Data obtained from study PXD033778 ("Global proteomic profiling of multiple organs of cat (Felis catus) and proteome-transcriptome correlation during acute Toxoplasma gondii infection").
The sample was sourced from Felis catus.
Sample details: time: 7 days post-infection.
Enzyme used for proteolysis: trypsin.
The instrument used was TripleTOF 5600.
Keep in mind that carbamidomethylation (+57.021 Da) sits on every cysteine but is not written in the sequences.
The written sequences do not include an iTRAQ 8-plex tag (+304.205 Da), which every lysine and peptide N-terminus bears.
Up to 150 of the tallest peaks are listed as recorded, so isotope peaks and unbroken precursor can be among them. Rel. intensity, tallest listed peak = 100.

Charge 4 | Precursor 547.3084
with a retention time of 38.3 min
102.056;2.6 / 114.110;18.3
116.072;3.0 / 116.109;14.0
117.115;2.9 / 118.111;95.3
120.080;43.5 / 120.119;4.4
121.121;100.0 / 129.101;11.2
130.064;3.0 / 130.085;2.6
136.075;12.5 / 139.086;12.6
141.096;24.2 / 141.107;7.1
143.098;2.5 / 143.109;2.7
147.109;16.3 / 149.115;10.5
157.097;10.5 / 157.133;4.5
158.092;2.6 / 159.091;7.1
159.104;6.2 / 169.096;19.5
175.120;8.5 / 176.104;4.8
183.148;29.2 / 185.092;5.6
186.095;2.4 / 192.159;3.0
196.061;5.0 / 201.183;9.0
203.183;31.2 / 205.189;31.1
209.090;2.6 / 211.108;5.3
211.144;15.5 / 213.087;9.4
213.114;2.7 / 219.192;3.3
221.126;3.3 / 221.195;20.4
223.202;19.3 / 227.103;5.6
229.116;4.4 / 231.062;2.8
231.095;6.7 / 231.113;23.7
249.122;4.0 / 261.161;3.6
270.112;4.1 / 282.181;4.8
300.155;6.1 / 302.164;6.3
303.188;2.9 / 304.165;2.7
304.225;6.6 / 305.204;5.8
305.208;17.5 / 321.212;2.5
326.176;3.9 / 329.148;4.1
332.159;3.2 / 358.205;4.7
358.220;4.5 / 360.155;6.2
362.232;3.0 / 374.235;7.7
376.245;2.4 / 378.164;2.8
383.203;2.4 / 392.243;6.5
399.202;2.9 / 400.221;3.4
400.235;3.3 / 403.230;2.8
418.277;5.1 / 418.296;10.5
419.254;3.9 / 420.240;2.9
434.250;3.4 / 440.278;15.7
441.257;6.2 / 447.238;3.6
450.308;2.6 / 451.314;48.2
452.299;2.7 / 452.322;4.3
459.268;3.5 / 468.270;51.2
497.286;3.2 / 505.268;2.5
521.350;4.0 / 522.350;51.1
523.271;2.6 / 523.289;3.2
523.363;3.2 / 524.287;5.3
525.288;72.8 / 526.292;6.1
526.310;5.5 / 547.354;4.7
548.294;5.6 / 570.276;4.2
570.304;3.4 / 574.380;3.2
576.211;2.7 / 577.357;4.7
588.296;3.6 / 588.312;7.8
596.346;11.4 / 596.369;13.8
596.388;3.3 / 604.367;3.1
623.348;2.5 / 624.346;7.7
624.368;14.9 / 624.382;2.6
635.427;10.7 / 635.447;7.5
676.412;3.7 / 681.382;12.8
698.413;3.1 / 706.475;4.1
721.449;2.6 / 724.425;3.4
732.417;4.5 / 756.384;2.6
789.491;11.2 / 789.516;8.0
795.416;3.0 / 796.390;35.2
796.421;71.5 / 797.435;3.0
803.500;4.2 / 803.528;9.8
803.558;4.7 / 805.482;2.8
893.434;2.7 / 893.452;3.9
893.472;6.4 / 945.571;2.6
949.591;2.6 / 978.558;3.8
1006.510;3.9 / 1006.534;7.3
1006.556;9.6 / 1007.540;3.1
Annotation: 451.31 y1 +K, 522.35 y2 +A, 635.45 y3 +I, 706.48 y4 +A, 803.53 y5 +P, 468.27 b1 +Y, 525.29 b2 +G, 624.37 b3 +V, 681.38 b4 +G, 796.42 b5 +D, 893.47 b6 +P, 1006.56 b7 +I, 440.28 a1, 596.37 a3, 978.56 a7, 282.18 internal PAI, 329.15 internal GVGD, 360.16 internal FTE-H2O, 378.16 internal FTE, 102.06 imm(E), 136.08 imm(Y), 114.11 reporter ion, 116.11 reporter ion, 117.12 reporter ion, 118.11 reporter ion, 120.12 reporter ion, 121.12 reporter ion, 526.29 b2 M+1
Plausible peptides:
#1 YGVGDPIFTEPAIAK, 99%
Modifications: only the fixed ones
Error: -9.1 ppm
Explained intensity: 44%
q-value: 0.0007
Protein: Titin (TTN, A0ABI8A553)
Residues: 21611-21625
Species: Felis catus
Measured neutral mass: 2185.204 Da